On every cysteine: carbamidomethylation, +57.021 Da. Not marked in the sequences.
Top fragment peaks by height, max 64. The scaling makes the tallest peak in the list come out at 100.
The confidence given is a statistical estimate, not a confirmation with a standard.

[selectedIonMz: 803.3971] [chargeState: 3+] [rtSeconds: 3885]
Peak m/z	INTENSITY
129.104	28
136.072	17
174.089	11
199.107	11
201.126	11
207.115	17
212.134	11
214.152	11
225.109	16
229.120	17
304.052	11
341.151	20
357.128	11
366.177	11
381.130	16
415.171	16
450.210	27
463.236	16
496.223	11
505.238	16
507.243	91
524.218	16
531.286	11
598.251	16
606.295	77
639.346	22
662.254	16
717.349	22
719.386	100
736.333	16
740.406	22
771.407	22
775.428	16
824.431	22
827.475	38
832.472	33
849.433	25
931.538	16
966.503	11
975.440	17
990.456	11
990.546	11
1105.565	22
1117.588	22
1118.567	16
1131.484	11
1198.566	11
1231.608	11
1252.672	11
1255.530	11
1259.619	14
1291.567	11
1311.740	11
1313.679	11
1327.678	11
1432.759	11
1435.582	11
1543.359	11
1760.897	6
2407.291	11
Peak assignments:
450.21,y4
507.24,y5 +G
606.30,y6 +V
719.39,y7 +L
832.47,y8 +L
931.54,y9 +V
1117.59,y11 +GE
1432.76,y14 +SDI
824.43,y16 2+ +SK
662.25,b6
1291.57,b12
1327.68,y13-H2O
Putative peptide: AM(+15.99)QDAEVSKSDIGEVLLVGGMSR
P(correct): 90%
Runners-up: none
Modified residues: oxidation on M2
Elemental formula: C99H170N28O37S2
Calculated monoisotopic mass: 2407.1723 Da
Share of listed intensity explained: 38%
Bonds covered: 10 of 22
Residues whose order the peaks leave open: A1-E6, S8-K9, S10-I12, G13-E14, G20-R23

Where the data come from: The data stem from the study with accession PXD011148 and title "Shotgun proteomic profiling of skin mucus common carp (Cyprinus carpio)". The sample material stems from Cyprinus carpio. Proteolysis was carried out with trypsin. Run on TripleTOF 5600.